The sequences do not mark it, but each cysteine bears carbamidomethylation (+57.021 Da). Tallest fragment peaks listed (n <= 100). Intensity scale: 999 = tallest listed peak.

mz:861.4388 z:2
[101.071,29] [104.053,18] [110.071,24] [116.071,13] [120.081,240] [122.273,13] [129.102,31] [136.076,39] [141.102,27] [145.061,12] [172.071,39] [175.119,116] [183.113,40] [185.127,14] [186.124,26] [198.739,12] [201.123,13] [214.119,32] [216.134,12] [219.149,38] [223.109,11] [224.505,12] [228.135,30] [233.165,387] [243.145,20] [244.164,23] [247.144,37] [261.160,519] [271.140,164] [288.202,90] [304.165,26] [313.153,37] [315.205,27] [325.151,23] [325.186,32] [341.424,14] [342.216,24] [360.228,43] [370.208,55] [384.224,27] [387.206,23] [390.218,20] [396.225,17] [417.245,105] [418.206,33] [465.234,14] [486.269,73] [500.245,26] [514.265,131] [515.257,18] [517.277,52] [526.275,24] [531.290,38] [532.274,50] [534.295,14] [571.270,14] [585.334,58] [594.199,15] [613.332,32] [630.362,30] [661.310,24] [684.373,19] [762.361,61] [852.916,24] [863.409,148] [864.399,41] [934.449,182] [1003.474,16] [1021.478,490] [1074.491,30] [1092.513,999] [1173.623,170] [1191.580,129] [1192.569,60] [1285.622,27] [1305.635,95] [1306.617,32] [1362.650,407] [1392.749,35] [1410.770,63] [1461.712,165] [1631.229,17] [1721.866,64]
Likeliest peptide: IFVGNVASATTEDELR (almost certain)
Calculated monoisotopic mass: 1720.8632 Da; Precursor mass error: -0.1 ppm; Intensity explained: 79%; Backbone bonds with an ion: 14 of 15; Protein's organism: Danio rerio; Residues the ladder does not order: I1-F2
Fragment assignments:
120.081	imm(F)
172.071	GN internal
175.119	y1
186.124	NV-CO internal
214.119	NV internal
219.149	FV-CO internal
233.165	a2
243.145	b2-H2O
247.144	FV internal
261.160	b2
271.140	VGN internal
288.202	y2
304.165	FVG internal
342.216	b3-H2O
360.228	b3
370.208	VGNV internal
417.245	b4
418.206	FVGN internal
514.265	b5-NH3
531.290	b5
532.274	y4
613.332	b6-NH3
630.362	b6
661.310	y5
684.373	b7-NH3
762.361	y6
852.916	prec-NH3^2
863.409	y7
934.449	y8
1003.474	y9-H2O
1021.478	y9
1074.491	y10-H2O
1092.513	y10
1191.580	y11
1305.635	b13
1362.650	y13
1461.712	y14
1721.866	prec

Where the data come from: Derived from Danio rerio. Recorded for this sample: material: larval heads. Enzyme used for proteolysis: trypsin. The mass spectrometer was Q Exactive. Note that fragments of known charge are reported as if singly charged.